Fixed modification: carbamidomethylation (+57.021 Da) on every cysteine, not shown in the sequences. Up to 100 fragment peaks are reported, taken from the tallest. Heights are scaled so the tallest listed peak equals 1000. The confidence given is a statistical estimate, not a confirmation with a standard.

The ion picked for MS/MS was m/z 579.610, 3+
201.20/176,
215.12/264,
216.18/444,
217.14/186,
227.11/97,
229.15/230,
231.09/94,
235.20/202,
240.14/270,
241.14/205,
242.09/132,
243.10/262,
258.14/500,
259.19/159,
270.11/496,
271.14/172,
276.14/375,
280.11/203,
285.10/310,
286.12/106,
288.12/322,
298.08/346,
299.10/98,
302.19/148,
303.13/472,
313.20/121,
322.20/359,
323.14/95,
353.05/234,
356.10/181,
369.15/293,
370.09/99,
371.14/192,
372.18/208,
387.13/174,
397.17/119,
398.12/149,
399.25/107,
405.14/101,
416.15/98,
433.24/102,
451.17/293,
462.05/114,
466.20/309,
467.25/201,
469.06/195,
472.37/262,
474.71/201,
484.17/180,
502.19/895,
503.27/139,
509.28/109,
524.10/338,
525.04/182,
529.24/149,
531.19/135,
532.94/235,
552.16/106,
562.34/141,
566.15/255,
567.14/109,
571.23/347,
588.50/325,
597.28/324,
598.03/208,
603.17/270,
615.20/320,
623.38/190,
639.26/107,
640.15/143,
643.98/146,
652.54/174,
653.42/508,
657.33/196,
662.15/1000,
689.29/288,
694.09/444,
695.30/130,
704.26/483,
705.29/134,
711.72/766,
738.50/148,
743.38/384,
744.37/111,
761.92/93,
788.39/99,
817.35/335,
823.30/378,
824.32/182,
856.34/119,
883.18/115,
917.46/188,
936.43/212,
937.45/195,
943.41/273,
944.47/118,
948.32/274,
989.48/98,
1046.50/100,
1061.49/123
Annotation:
y2 +FR	322.20
y3 +E	451.17
y4 +D	566.15
y5 +K	694.09
y6 +E	823.30
y7 +L	936.43
y8^2 +Q	532.94
y9^2 +E	597.28
y10^2 +E	662.15
y11^2 +V	711.72
b10^2	643.98
b2-18	298.08
a2	288.12
a3	387.13
y4 13C	567.14
y6 13C	824.32
Rank 1: EWVEEQLEKDEFR (confidence 0.99)
Share of listed intensity explained: 24%
Backbone bonds with an ion: 10 of 12
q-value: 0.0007
Protein: SPbeta prophage-derived uncharacterized N-acetyltransferase YokL (yokL, O31995)
Protein's organism: Bacillus subtilis

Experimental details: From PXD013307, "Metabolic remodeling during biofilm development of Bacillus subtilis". The sample is from Bacillus subtilis subsp. subtilis NCIB 3610 = ATCC 6051 = DSM 10. Proteins were cut into peptides with trypsin. Fragmentation mode: HCD. The fragment scans are low resolution (about ±0.5 m/z).